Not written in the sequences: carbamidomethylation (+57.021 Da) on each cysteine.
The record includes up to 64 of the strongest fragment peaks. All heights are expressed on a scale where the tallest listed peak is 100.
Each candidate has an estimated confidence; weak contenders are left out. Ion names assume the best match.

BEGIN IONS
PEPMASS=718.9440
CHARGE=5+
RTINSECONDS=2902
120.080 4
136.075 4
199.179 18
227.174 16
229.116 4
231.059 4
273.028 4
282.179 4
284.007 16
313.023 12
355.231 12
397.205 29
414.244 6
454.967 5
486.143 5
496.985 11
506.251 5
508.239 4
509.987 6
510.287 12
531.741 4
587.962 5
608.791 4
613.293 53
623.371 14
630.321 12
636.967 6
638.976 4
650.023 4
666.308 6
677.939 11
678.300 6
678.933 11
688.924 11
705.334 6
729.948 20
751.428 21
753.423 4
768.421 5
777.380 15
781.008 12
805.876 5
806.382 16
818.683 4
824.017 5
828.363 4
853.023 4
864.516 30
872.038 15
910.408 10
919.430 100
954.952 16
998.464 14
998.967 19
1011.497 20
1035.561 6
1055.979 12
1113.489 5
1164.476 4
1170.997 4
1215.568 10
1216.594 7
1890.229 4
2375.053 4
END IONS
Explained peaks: 919.430 (y(17)++); 613.293 (y(17)+++); 864.516 (b(8)); 397.205 (int PALD); 751.428 (b(7)); 1011.497 (y(9)); 998.967 (y(19)++ 13C); 199.179 (a(2)); 806.382 (y(15)++); 227.174 (b(2)); 954.952 (y(18)++); 872.038 (y(25)+++); 777.380 (y(7)); 623.371 (int PALDLL); 998.464 (y(19)++); 355.231 (b(3)); 630.321 (y(6)); 510.287 (int PALDL); 781.008 (y(22)+++); 1055.979 (y(20)++); 1215.568 (y(11)); 414.244 (y(4)); 705.334 (y(13)++); 636.967 (y(18)+++); 506.251 (y(9)++); 824.017 (y(23)+++); 1113.489 (y(21)++); 231.059 (int DD); 853.023 (y(24)+++); 1170.997 (y(22)++); 229.116 (int LD); 120.080 (immonium F); 282.179 (int PAL)
Peptide: ILQPALDLLGSEDDDSAPETTGHGFPHFSEAPAR, probability 0.99
Mods: none; Mass error: -3.5 ppm; Protein match: DNA-directed primase/polymerase protein (PRIMPOL, Q96LW4); Protein positions: 192-225; Species: Homo sapiens

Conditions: The material is from Homo sapiens. The peptides result from digestion with trypsin. Fragment ions were generated by HCD.